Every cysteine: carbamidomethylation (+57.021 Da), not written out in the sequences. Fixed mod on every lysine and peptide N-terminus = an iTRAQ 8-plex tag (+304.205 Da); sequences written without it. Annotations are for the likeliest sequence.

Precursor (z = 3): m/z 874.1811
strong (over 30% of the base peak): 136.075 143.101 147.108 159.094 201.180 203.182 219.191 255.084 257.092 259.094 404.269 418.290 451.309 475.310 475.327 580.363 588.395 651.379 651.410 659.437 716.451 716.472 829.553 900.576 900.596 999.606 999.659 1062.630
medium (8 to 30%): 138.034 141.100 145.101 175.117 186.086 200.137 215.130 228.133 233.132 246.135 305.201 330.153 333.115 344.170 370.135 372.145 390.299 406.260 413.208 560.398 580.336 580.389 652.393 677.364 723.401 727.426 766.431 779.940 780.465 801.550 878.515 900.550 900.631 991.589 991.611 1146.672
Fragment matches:
- y1, 451.309
- b1, 418.290
- b6, 829.553
- b7, 900.576
- b8, 999.659
- y3, 651.410
- b3, 588.395
- b4, 659.437
- y2, 580.363
- b5, 716.451
- b2, 475.327
- y7, 1062.630
- y5, 878.515
- y6, 991.611
- a6, 801.550
- a1, 390.299
- b9, 1146.672
- a3, 560.398
Peptide call: IGLAGLAVM[Oxidation]GQNLALNIAEK
Confidence: firm, 99%
Modifications: oxidation on M9 | Monoisotopic mass: 2619.5243 Da | Intensity explained: 33% | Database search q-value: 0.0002 | Observed mass: 2619.521 Da | Residues the ladder does not order: G10-L13, N16-I17

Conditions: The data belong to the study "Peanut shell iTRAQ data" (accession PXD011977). Biological source: Arachis hypogaea. Experimental condition: run type: fraction series; material: shell; extract: high-pH reversed-phase peptide fraction; itraq channels: mixed treatment conditions. Protease for the digest: trypsin. Acquisition instrument: TripleTOF 5600.